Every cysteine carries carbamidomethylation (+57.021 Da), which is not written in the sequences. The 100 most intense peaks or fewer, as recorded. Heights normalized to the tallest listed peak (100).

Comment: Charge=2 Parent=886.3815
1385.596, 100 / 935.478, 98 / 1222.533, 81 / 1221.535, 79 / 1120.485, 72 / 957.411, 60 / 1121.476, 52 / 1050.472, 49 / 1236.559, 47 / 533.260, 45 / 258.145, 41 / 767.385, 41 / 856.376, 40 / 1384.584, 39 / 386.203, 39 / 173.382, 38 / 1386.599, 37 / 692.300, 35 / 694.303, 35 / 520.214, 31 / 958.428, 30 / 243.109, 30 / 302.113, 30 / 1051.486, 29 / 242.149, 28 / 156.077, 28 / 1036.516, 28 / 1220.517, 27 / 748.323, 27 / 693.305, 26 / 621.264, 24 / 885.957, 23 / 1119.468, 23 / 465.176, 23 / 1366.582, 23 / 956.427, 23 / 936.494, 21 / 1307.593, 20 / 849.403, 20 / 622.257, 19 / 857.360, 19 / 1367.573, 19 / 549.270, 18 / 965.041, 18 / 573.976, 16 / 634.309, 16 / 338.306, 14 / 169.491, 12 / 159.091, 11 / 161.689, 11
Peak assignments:
imm W: 159.09
b2: 302.11
b3: 465.18
y5: 533.26
y6: 634.31
y8: 849.40
y10: 1050.47
y11: 1236.56
y12: 1307.59
Candidate: WDYAWSNSQTPSDSK
Confidence: 99%
Not ruled out: none in contention
Chemical formula: C78H106N20O28; Mass error: -0.1 ppm; Intensity explained: 15%; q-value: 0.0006; Peptide ends: one end was not made by the enzyme; Order not shown by the fragments: W1-D2, S6-N7, S8-Q9, P11-K15

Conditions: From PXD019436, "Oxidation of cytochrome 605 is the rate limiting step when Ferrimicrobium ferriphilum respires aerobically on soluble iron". Sample source (organism): Ferrimicrobium acidiphilum DSM 19497. Experimental condition: strain: DSM 19497; material: cells. Digested with trypsin. Acquisition details: instrument Orbitrap Fusion, fragmentation HCD.